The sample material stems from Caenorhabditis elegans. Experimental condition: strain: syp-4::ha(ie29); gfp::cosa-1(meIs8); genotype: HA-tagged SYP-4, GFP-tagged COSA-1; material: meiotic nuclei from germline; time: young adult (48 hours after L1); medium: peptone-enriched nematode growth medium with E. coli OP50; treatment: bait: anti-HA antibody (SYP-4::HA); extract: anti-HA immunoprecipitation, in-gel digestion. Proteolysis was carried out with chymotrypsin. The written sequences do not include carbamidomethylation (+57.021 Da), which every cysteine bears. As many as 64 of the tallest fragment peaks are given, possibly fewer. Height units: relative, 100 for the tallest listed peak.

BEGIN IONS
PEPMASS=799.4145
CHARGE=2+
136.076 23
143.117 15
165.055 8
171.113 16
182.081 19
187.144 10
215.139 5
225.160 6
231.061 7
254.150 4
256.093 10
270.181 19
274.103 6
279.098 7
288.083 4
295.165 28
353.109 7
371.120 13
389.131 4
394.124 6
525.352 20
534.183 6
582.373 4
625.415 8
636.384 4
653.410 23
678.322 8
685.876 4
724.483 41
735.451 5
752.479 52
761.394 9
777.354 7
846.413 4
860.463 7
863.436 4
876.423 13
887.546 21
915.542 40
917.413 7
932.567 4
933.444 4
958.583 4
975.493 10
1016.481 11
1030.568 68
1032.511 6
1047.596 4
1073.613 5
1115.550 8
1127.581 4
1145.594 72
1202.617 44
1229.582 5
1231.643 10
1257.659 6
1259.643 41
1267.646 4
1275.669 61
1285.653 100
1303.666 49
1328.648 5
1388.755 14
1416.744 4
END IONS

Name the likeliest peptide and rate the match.
GLVVRQVYDDGTLY (0.99)

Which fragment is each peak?
Y immonium (136.076) | a2 (143.117) | b2 (171.113) | y1 (182.081) | internal TL-CO (187.144) | internal TL (215.139) | internal DD (231.061) | internal DGT-H2O (256.093) | b3 (270.181) | internal DGT (274.103) | internal YD (279.098) | internal DDG (288.083) | y2 (295.165) | internal DDGT (389.131) | internal YDD (394.124) | b5 (525.352) | a6 (625.415) | b6-NH3 (636.384) | b6 (653.410) | a7 (724.483) | b7-NH3 (735.451) | b7 (752.479) | a8 (887.546) | b8 (915.542) | b9 (1030.568) | b10-H2O (1127.581) | b10 (1145.594) | b11 (1202.617) | y10 (1229.582) | a12 (1275.669) | b12-H2O (1285.653) | b12 (1303.666) | y11 (1328.648) | a13 (1388.755) | b13 (1416.744)

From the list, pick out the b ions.
b2, b3, b5, b6, b7, b8, b9, b10, b11, b12 and b13.

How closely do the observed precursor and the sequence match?
Calculated m/z 799.4147 implies an error of -0.2 ppm.